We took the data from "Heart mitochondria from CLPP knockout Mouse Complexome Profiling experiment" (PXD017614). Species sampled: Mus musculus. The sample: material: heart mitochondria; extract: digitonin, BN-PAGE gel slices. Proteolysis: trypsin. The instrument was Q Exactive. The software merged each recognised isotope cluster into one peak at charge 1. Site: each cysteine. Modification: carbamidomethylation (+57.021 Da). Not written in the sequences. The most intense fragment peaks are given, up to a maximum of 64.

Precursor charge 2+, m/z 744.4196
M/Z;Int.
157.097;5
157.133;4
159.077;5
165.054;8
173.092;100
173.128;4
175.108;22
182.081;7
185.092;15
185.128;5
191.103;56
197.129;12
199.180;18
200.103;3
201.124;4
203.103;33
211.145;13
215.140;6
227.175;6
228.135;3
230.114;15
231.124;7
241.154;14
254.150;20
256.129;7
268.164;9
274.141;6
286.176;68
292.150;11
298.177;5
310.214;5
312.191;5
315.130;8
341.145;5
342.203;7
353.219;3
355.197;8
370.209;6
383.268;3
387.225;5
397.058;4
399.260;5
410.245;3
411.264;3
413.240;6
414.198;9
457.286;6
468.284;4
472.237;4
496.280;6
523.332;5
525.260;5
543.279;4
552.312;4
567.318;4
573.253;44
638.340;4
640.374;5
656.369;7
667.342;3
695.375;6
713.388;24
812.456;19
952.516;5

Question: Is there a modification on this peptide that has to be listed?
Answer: None.

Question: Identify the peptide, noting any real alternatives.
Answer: TALLDAAGVASLLTTA 0.99

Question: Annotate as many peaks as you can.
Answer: int. GV = 157.097, int. AL-CO = 157.133, int. AS = 159.077, b2 = 173.092, int. SL-CO = 173.128, int. TT-CO = 175.108, int. TT-H2O = 185.092, int. AL = 185.128, y2 = 191.103, int. LT-H2O = 197.129, int. LL-CO = 199.180, int. AAG = 200.103, int. SL = 201.124, int. TT = 203.103, int. LT = 215.140, int. LL = 227.175, int. AGV = 228.135, b3-H2O = 268.164, y3-H2O = 274.141, b3 = 286.176, y3 = 292.150, int. DAAG = 315.130, int. LLD = 342.203, y4-H2O = 387.225, b4 = 399.260, int. ALLD = 413.240, b5-H2O = 496.280, b6-H2O = 567.318, b8-H2O = 695.375, b8 = 713.388, b9 = 812.456, b11-H2O = 952.516

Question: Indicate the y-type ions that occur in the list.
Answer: y2 and y3.

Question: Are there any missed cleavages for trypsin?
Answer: No missed cleavages.

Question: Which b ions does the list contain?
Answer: b2, b3, b4, b8 and b9.